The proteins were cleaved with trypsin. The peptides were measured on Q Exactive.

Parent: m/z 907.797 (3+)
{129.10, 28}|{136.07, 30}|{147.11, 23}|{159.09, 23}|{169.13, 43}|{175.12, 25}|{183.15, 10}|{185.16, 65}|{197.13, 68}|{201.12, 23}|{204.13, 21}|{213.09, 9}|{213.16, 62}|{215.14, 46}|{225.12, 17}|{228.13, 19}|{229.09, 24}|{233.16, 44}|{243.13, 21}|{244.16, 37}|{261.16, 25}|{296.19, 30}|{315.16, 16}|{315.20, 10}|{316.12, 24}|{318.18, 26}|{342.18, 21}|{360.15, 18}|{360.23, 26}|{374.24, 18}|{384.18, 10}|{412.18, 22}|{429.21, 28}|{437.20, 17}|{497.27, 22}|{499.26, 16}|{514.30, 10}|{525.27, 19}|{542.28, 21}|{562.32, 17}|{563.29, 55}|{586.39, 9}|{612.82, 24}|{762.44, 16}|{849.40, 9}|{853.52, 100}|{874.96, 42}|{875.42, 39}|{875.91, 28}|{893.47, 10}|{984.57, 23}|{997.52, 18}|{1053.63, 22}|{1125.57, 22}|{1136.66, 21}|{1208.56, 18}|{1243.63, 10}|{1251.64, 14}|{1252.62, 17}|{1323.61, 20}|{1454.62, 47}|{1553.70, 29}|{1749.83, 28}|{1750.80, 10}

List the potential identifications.
1. LSNNLIFGLPVVMDTDDDSIKEGTK (secure)

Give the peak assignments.
y1	147.11
y5	562.32
y7	762.44
y11	1208.56
y12	1323.61
y13	1454.62
y14	1553.70
y16	1749.83
y16++	875.42
b2	201.12
b3	315.16
b4	429.21
b5	542.28
y1-H2O	129.10
y23-NH3++	1252.62
b4-NH3	412.18
b5-NH3	525.27
a5	514.30
int(PVV)	296.19
int(SNN)	316.12
int(IFG)	318.18
int(NNL)	342.18
int(LIF)	374.24

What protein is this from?
Sulfate adenylyltransferase (PANT1444_LOCUS11596, A0A7S0HQS1), residues 102 to 126.

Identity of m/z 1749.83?
Peak m/z 1749.83 -> y16: the last 16 residues (PVVMDTDDDSIKEGTK), charge 1+.